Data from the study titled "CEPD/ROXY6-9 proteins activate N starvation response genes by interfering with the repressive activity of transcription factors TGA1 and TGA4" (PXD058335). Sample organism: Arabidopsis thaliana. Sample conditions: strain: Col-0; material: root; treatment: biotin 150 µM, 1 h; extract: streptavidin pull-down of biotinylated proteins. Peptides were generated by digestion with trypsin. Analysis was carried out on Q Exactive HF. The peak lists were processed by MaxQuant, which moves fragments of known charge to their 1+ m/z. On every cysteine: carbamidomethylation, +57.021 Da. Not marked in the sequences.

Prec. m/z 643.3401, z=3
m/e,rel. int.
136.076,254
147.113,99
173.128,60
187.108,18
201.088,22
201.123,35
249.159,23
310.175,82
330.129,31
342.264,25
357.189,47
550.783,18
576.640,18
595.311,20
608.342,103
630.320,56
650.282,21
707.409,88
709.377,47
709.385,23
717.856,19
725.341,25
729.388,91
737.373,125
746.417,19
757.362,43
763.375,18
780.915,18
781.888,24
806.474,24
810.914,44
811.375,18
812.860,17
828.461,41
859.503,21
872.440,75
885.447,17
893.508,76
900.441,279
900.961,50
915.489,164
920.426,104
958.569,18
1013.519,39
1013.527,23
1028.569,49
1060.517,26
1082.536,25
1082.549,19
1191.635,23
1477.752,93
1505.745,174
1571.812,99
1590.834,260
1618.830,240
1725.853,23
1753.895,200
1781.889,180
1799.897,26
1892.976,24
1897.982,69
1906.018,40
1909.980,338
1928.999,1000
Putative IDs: unidentified
Observed mass: 1926.998 Da